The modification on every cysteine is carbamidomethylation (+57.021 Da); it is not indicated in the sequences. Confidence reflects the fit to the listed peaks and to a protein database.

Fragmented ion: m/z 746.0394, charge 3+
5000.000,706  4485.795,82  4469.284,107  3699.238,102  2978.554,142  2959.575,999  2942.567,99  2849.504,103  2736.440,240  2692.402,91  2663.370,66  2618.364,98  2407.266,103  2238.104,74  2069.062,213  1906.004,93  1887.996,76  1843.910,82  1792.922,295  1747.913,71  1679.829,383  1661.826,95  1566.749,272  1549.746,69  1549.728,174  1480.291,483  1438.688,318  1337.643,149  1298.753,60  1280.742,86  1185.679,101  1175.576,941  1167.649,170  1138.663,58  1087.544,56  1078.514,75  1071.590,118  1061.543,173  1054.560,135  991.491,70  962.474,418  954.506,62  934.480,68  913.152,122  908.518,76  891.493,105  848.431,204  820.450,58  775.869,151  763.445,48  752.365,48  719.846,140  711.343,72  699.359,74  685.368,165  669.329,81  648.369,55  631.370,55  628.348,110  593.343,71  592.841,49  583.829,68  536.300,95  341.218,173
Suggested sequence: THYILGYNVPSYQYLYNK
ID confidence: 0.90
Modifications: none | Precursor mass error: -1.6 ppm | Observed mass: 2235.096 Da
Fragment matches:
5000.000,706[none]  4485.795,82[none]  4469.284,107[none]  3699.238,102[none]  2978.554,142[none]  2959.575,999[none]  2942.567,99[none]  2849.504,103[none]  2736.440,240[none]  2692.402,91[none]  2663.370,66[none]  2618.364,98[none]  2407.266,103[none]  2238.104,74[none]  2069.062,213[none]  1906.004,93[none]  1887.996,76[none]  1843.910,82[none]  1792.922,295[none]  1747.913,71[none]  1679.829,383[none]  1661.826,95[none]  1566.749,272[none]  1549.746,69[none]  1549.728,174[none]  1480.291,483[none]  1438.688,318[none]  1337.643,149[none]  1298.753,60[none]  1280.742,86[none]  1185.679,101[none]  1175.576,941[y9]  1167.649,170[none]  1138.663,58[none]  1087.544,56[none]  1078.514,75[y8]  1071.590,118[none]  1061.543,173[b9]  1054.560,135[none]  991.491,70[y7]  962.474,418[b8]  954.506,62[none]  934.480,68[a8]  913.152,122[none]  908.518,76[none]  891.493,105[none]  848.431,204[b7]  820.450,58[none]  775.869,151[none]  763.445,48[none]  752.365,48[internal-PSYQYL]  719.846,140[none]  711.343,72[none]  699.359,74[none]  685.368,165[b6]  669.329,81[none]  648.369,55[none]  631.370,55[none]  628.348,110[b5]  593.343,71[none]  592.841,49[none]  583.829,68[none]  536.300,95[none]  341.218,173[none]

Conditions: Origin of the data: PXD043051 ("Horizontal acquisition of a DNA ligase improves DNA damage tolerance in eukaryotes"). Biological source: Adineta vaga. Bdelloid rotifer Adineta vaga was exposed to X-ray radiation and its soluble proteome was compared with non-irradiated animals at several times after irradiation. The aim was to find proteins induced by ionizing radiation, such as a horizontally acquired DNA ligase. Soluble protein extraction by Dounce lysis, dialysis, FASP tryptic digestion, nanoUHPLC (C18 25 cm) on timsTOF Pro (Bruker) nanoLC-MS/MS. Experimental condition: material: whole animal soluble protein extract. The protein sample was treated with trypsin for digestion. Note that the instrument was timsTOF Pro.